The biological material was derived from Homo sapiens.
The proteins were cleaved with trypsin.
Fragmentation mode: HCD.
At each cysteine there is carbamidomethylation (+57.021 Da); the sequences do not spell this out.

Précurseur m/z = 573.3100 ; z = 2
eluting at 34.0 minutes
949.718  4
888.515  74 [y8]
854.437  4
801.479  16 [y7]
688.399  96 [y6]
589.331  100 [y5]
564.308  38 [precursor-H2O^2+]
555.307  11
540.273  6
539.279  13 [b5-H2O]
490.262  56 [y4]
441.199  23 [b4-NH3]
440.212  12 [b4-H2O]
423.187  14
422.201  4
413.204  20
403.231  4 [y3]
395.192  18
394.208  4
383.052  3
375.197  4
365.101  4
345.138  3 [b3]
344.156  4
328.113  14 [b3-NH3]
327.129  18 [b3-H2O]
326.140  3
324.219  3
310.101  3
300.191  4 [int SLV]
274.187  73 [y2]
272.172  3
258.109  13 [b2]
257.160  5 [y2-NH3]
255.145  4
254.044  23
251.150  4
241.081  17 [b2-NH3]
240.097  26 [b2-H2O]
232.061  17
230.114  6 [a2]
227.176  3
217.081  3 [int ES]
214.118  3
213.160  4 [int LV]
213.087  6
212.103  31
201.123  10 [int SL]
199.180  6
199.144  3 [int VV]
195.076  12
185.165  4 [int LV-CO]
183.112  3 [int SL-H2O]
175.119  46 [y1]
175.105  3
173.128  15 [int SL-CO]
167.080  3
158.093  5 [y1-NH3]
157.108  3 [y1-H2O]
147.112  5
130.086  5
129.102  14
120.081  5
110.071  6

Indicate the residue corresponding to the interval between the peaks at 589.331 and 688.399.
The gap equals 99.068 and corresponds to valine (V), which has a residue mass of 99.068.

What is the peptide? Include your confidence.
QESLVVSEVR, 99%